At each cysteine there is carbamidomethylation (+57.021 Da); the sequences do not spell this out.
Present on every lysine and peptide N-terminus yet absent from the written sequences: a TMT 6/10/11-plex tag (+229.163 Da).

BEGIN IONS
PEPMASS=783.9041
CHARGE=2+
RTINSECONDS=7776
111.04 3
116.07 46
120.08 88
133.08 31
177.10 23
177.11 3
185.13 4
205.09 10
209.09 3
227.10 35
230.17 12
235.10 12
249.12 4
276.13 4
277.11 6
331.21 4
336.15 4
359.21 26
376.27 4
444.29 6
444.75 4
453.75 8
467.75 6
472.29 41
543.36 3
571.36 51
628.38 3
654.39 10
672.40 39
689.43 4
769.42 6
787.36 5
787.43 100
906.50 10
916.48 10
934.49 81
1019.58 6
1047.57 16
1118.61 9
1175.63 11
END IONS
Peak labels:
mz,ion
116.07,y1 +P
359.21,b1 +E
472.29,b2 +I
571.36,b3 +V
672.40,b4 +T
787.43,b5 +N[Deamidated]
934.49,b6 +F
1047.57,b7 +L
1118.61,b8 +A
1175.63,b9 +G
227.10,y2-H2O
654.39,b4-H2O
769.42,b5-H2O
916.48,b6-H2O
331.21,a1
444.29,a2
543.36,a3
906.50,a6
1019.58,a7
177.10,internal-GF-CO
185.13,internal-LA
205.09,internal-GF
249.12,internal-FE-CO
276.13,internal-AGF
277.11,internal-FE
120.08,imm. F
230.17,whole tag
Proposed peptides:
1. EIVTN[Deamidated]FLAGFEP - 0.99
Bonds covered: 10 of 11
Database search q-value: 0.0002
Protein match: ATP synthase F(1) complex subunit alpha, mitochondrial (Atp5f1a, Q03265)
Residues: 542-553
Residues whose order the peaks leave open: F10-E11

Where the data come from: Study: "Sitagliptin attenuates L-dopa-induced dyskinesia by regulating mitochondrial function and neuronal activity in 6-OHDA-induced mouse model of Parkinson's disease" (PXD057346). The material is from Mus musculus. Conditions of this sample: run type: fraction series; material: striatum; mixed conditions: vehicle + L-dopa and sitagliptin + L-dopa; fraction: fraction 03. Proteins were digested with trypsin. Spectra were recorded on Orbitrap Exploris 240 using HCD fragmentation.